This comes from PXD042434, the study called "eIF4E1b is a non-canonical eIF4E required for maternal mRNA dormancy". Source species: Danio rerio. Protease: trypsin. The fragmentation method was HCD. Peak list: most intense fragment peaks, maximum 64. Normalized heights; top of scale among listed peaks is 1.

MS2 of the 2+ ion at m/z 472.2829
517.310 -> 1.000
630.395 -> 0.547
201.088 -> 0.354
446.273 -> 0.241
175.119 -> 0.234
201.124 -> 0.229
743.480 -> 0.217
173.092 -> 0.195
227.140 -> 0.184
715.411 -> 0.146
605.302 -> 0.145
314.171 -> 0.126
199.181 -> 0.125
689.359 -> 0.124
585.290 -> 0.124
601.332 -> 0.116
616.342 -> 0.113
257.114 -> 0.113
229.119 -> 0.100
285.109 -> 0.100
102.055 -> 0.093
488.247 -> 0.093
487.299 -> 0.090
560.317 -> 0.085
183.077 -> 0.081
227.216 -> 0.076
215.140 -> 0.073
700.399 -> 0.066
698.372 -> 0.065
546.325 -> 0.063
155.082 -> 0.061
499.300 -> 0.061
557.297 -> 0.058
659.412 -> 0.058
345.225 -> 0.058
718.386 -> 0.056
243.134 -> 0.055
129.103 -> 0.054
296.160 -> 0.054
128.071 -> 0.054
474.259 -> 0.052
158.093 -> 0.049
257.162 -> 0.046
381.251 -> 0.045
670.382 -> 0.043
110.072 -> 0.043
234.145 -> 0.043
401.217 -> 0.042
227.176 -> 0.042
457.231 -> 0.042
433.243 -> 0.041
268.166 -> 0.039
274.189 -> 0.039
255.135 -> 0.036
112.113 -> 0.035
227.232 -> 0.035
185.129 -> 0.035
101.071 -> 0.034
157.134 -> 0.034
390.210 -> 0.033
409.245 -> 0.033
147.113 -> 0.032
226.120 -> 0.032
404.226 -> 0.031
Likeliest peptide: EALIATAVR
Confidence: 99%
Other contenders: nothing close
Chemical formula: C41H74N12O13
Theoretical neutral mass: 942.5498 Da
Precursor mass error: +1.5 ppm
Explained intensity: 54%
Cleavages seen: 7 of 8
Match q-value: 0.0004
Source protein: Peroxisomal membrane protein PEX14 isoform X1 (pex14, A0ACD6B7Z4)
Protein positions: 25-33
Taxon: Danio rerio
Observed mass: 942.551 Da
Matched peaks: {"517.310": "y5", "630.395": "y6", "201.088": "b2", "446.273": "y4", "175.119": "y1", "743.480": "y7", "173.092": "a2", "314.171": "b3", "199.181": "int LI-28", "102.055": "a1", "183.077": "b2-18", "499.300": "y5-18", "345.225": "y3", "296.160": "b3-18", "158.093": "y1-17", "257.162": "y2-17", "670.382": "b7", "227.176": "int LI", "274.189": "y2", "185.129": "int AL", "157.134": "int AL-28", "409.245": "b4-18"}